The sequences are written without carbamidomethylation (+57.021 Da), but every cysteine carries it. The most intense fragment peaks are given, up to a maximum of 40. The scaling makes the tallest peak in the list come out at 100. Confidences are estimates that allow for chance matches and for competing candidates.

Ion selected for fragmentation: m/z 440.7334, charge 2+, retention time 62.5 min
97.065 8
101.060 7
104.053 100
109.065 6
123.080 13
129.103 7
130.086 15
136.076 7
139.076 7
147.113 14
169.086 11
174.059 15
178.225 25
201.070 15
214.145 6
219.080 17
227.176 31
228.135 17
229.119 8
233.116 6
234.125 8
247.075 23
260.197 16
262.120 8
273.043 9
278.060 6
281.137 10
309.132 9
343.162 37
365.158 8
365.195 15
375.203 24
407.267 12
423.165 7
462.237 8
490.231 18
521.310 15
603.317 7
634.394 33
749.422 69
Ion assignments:
104.053  imm. M
129.103  y1-18
130.086  y1-17
147.113  y1
219.080  a2
228.135  LN internal
229.119  DL internal
234.125  NF-28 internal
247.075  b2
260.197  y2
262.120  NF internal
343.162  DLN internal
375.203  LNF internal
407.267  y3
490.231  DLNF internal
521.310  y4
634.394  y5
749.422  y6
Proposed peptide: MDLNFLK [almost certain, 99%]
Modified residues: none; Elemental formula: C40H65N9O11S; Theoretical neutral mass: 879.4524 Da; Error: -0.2 ppm; Share of listed intensity explained: 65%; Bond coverage: 6 of 6; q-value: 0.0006; Protein: WD repeat-containing protein 65, putative (PBANKA_1035700, A0A509AL87); Precursor neutral mass: 879.452 Da; Order taken from the database: none

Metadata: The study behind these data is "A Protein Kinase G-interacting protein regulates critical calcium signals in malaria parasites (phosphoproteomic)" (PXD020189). Sample from Plasmodium berghei ANKA. The study examines how the cGMP-dependent protein kinase PKG controls calcium signals in malaria parasites through its partner protein ICM1. Phosphoproteomic analysis in Plasmodium berghei gametocytes maps a densely phosphorylated ICM1 region whose phosphorylation depends on PKG activity. Peptides were produced with trypsin as the protease. Measurements were performed with Orbitrap Fusion Lumos as the instrument.